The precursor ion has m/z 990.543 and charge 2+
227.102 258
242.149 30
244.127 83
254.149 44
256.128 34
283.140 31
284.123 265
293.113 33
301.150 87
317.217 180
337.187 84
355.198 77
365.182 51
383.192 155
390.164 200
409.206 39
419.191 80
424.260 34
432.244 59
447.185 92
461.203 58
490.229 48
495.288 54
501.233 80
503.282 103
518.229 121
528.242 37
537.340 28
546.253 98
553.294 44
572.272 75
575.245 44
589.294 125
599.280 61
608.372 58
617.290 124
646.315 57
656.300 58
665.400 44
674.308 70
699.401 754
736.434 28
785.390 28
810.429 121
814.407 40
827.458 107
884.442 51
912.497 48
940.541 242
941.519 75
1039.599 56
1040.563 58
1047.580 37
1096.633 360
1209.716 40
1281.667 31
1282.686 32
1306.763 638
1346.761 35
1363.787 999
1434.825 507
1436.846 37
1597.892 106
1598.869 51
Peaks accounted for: {"y3+": 317.217, "y4+": 432.244, "y5+": 503.282, "y7+": 699.401, "y8+": 827.458, "y9+": 940.541, "y10+": 1039.599, "y11+": 1096.633, "y12+": 1209.716, "y13+": 1306.763, "y14+": 1363.787, "y15+": 1434.825, "y16+": 1597.892, "y18++": 912.497, "b3+": 254.149, "b4+": 383.192, "b5+": 546.253, "b6+": 617.290, "b7+": 674.308, "b9+": 884.442, "b13+": 1281.667, "y8-NH3+": 810.429, "y14-NH3+": 1346.761, "b4-H2O+": 365.182, "b5-H2O+": 528.242, "b6-H2O+": 599.280, "b7-H2O+": 656.300, "a4+": 355.198, "a6+": 589.294, "a7+": 646.315, "internal PE": 227.102, "internal LQ": 242.149, "internal GPE": 284.123, "internal EY": 293.113, "internal PEY": 390.164, "internal GPEY": 447.185, "internal PEYA": 461.203, "internal PVADGL": 553.294, "internal PLGVLQ": 608.372}
Possible peptides:
- VGPEYAGPLGVLQPVADGLK [near certain, 99%]
Molecular formula: C91H146N22O27 | Monoisotopic mass: 1979.0728 Da | Intensity explained: 83% | Backbone bonds with an ion: 15 of 19 | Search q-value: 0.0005 | Protein: NAD(P)H-quinone oxidoreductase subunit 1 (ndhA, Q8KX60) | Position in protein: 63-82 | Observed mass: 1979.071 Da | Order not shown by the fragments: V1-G2, P14-V15, G18-K20

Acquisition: Species listed for the study: Synechococcus sp. and Picosynechococcus sp. PCC 7002. In vivo biotin-phenol/H2O2 labelling, bead-beating lysis in RIPA buffer, streptavidin bead enrichment, on-bead trypsin digestion, STAGE-tip desalting; nanoLC on BEH C18 with a 160 min gradient, Q Exactive HF-X top-12 DDA; MaxQuant LFQ. Sample details: strain: PCC 7002; material: cells; medium: A+ medium, 37 °C, continuous light; treatment: biotin-phenol 2.5 mM 30 min then H2O2 10 mM 1 min (APEX2 labelling); extract: streptavidin enrichment of biotinylated proteins, on-bead trypsin digest. The proteins underwent trypsin digestion. For these measurements the instrument was Q Exactive HF-X. The peak lists were processed by MaxQuant, which moves fragments of known charge to their 1+ m/z.